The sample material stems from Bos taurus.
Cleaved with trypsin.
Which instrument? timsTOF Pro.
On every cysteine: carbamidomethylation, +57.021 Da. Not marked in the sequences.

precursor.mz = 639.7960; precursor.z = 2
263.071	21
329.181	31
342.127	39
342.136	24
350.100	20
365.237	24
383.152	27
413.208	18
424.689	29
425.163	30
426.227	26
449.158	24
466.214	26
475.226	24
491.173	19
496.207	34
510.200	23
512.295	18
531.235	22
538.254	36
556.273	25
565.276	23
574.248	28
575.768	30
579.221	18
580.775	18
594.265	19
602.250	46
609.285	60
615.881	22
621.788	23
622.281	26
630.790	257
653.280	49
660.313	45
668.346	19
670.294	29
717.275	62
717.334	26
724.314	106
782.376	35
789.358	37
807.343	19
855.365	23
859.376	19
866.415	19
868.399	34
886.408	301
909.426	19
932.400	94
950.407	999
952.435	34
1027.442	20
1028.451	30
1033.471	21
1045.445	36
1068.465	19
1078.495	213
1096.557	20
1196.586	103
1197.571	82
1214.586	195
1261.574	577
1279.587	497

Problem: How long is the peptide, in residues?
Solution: Its length is 11 residues.

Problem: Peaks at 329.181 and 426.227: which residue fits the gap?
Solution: Delta = 97.046; match: proline (P) (residue mass 97.053).

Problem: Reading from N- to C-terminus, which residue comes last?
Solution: Lysine [K].

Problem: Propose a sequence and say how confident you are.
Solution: EAKPEDLM(ox)DSK
Certainty: high, 98%

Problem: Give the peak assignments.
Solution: y8+ = 950.407 | y8-CH4SO+ = 886.408 | precursor-H2O++ = 630.790 | y9+ = 1078.495 | y6+ = 724.314 | y8-H2O+ = 932.400 | PEDLM(ox)D internal = 717.275 | y5+ = 609.285 | b6-NH3+ = 653.280 | y6-CH4SO+ = 660.313 | PED internal = 342.127 | y7-CH4SO+ = 789.358 | b5-NH3+ = 538.254 | b9+ = 1045.445 | y4+ = 496.207 | b3+ = 329.181 | b6+ = 670.294 | b4+ = 426.227 | y9-NH3++ = 531.235 | M(ox)DS internal = 350.100 | b9-H2O+ = 1027.442 | b8-CH4SO+ = 866.415

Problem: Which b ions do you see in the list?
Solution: b3, b4, b6 and b9.